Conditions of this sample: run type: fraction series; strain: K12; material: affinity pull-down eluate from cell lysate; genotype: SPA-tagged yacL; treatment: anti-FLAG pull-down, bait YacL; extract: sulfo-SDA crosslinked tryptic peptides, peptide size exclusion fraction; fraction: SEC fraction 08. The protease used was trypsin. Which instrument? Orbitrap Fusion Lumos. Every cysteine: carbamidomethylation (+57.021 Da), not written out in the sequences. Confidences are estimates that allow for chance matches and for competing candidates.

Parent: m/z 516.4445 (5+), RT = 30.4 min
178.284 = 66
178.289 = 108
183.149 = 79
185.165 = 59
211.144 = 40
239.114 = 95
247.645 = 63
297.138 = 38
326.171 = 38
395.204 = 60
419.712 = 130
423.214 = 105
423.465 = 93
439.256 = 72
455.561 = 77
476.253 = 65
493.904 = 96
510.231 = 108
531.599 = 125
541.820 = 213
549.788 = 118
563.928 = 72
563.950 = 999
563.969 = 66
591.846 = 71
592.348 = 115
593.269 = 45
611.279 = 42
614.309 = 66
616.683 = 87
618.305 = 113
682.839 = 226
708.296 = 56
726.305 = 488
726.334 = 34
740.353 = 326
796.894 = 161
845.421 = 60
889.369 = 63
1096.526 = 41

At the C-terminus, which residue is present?
The residue is arginine (R).

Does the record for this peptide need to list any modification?
No modification to report.

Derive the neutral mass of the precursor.
Take the m/z, subtract 1.00728, multiply what remains by 5, and you get 2577.186 Da.

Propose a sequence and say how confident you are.
THGVDTDYPLDHEFITGGEYRR (firm, 99%)

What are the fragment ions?
183.15	internal PL-CO
211.14	internal PL
239.11	b2
247.65	y3^2+
297.14	b6-H2O^2+
326.17	internal PLD
395.20	b4
419.71	y7^2+
455.56	y11^3+
476.25	y8^2+
493.90	y12^3+
510.23	b5
531.60	y13^3+
549.79	y9^2+
563.95	y14^3+
593.27	b6-H2O
611.28	b6
614.31	y10^2+
618.31	y15^3+
682.84	y11^2+
708.30	b7-H2O
726.31	b7
740.35	y12^2+
796.89	y13^2+
845.42	y14^2+
889.37	b8